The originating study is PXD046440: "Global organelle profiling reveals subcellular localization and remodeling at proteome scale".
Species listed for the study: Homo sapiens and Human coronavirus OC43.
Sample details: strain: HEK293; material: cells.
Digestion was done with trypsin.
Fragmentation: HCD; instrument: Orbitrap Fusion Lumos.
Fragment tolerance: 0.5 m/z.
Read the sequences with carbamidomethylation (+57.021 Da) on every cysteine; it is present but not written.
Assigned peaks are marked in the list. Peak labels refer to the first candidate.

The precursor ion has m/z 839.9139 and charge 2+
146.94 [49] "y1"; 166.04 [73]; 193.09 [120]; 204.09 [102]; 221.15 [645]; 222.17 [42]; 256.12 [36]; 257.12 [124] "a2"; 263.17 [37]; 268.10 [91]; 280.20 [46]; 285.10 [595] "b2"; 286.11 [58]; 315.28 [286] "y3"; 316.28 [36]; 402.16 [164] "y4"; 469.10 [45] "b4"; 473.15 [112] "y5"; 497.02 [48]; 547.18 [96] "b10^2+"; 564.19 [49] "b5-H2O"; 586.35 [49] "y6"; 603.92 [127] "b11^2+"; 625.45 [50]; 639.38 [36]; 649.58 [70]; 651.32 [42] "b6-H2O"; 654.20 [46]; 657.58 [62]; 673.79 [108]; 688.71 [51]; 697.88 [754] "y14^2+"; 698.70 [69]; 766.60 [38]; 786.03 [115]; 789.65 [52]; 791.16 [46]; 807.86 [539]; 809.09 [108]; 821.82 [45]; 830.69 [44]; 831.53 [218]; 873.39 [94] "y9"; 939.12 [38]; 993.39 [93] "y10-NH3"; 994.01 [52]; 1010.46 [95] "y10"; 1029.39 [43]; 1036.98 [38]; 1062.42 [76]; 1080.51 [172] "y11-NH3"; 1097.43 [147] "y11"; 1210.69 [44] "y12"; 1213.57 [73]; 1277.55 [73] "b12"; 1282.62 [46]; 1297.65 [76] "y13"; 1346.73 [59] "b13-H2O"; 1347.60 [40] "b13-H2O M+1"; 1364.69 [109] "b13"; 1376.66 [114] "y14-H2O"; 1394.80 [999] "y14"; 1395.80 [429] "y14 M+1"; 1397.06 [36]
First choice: M[Oxidation]HPSLSHSEALASPAK (99%)
Chemical formula: C71H115N21O24S
Share of listed intensity explained: 59%
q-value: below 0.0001
Protein: Rapamycin-insensitive companion of mTOR (RICTOR, Q6R327)
Protein positions: 1341-1356
Taxon: Homo sapiens
Precursor neutral mass: 1677.813 Da
Order not fixed by the main ion series: M1-H2, S8-A10, P14-A15